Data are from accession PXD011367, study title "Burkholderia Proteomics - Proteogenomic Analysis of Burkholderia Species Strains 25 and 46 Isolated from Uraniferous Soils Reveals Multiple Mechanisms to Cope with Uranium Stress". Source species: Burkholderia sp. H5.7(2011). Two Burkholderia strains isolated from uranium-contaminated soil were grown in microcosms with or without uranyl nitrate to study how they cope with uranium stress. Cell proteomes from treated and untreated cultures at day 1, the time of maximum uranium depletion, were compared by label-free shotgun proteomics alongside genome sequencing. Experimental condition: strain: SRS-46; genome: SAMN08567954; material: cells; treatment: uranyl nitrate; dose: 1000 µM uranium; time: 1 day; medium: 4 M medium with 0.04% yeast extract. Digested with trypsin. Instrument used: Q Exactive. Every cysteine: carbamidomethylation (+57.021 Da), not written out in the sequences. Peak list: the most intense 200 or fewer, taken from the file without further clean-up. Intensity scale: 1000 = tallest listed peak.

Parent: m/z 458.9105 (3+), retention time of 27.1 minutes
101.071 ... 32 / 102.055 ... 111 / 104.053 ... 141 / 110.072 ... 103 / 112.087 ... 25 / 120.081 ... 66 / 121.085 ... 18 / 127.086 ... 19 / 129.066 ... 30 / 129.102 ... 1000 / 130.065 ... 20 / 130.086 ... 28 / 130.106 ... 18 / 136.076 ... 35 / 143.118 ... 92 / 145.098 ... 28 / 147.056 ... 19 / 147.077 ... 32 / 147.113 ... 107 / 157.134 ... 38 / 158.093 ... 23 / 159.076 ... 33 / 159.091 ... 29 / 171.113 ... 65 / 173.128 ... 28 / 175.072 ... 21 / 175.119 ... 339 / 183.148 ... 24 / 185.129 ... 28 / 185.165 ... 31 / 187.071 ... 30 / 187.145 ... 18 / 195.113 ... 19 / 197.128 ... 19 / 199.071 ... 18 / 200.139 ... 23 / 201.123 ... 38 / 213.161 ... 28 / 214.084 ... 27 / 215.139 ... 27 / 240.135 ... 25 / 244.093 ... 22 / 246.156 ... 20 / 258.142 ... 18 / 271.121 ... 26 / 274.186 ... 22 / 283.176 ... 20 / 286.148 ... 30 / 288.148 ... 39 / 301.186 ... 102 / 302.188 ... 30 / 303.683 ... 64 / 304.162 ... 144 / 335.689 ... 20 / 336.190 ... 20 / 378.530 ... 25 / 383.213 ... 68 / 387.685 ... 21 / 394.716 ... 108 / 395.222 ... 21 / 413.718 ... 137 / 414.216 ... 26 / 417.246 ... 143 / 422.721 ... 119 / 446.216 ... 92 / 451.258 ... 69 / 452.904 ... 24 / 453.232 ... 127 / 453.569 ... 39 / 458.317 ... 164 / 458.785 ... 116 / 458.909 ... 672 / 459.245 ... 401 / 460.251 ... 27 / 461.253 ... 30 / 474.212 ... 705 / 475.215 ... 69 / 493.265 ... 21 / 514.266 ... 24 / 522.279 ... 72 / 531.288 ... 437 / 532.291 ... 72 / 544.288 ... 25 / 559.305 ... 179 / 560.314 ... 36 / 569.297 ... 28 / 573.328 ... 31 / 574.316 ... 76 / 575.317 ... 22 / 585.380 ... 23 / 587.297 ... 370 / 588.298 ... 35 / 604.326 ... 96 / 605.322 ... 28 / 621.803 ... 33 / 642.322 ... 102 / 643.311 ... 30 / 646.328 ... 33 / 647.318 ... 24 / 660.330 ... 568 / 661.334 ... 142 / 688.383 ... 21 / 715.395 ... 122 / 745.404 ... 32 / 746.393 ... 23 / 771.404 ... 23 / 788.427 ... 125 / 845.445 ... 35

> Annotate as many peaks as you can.
* 175.119 = y1
* 304.162 = y2
* 417.246 = y3
* 531.288 = y4
* 660.330 = y5
* 788.427 = y6
* 394.716 = y6(2+)
* 451.258 = y7(2+)
* 544.288 = y9(2+)
* 288.148 = b2
* 474.212 = b4
* 587.297 = b5
* 715.395 = b6
* 422.721 = b7(2+)
* 158.093 = y1-NH3
* 286.148 = y2-H2O
* 514.266 = y4-NH3
* 642.322 = y5-H2O
* 771.404 = y6-NH3
* 271.121 = b2-NH3
* 413.718 = b7-H2O(2+)
* 446.216 = a4
* 559.305 = a5
* 452.904 = parent-H2O(3+)
* 453.232 = parent-NH3(3+)
* 458.909 = parent(3+)
* 159.076 = internal-GE-CO
* 187.071 = internal-GE
* 240.135 = internal-KE-H2O
* 244.093 = internal-EN
* 258.142 = internal-KE
* 102.055 = imm(E)
* 104.053 = imm(M)
* 112.087 = imm(R-NH3)
* 395.222 = y6(2+) M+1
* 414.216 = b7-H2O(2+) M+1
* 453.569 = parent-NH3(3+) M+1
* 459.245 = parent(3+) M+1
* 475.215 = b4 M+1
* 532.291 = y4 M+1
* 588.298 = b5 M+1
* 661.334 = y5 M+1

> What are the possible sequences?
MRGEIKENLER
Probability correct: 99%

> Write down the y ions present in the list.
y1, y2, y3, y4, y5, y6, y7 and y9.